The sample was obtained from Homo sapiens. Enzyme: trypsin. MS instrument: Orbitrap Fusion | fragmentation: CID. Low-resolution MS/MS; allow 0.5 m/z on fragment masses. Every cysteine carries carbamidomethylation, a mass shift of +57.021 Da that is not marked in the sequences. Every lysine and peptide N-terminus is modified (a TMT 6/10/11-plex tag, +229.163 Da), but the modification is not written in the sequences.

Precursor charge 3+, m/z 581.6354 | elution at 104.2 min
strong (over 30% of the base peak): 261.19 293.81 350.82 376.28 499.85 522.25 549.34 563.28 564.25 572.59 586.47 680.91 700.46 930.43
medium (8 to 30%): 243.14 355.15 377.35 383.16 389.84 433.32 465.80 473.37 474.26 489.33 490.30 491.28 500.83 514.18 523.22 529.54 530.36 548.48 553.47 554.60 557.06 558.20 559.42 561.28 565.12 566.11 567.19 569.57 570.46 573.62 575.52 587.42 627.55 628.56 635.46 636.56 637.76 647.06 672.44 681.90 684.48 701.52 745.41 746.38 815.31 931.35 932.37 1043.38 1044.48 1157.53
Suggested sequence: MSNRPNNNPGGSLR (confidence 85%); or anything else (confidence 15%)
Theoretical neutral mass: 1741.8845 Da
Species: Homo sapiens
Order not shown by the fragments: M1-P5, G10-R14
Annotated peaks:
y5: 489.33
y6: 586.47
y6²⁺: 293.81
y7: 700.46
y7²⁺: 350.82
b5: 815.31
b7²⁺: 522.25
b8: 1157.53
y6 M+1: 587.42
y7 M+1: 701.52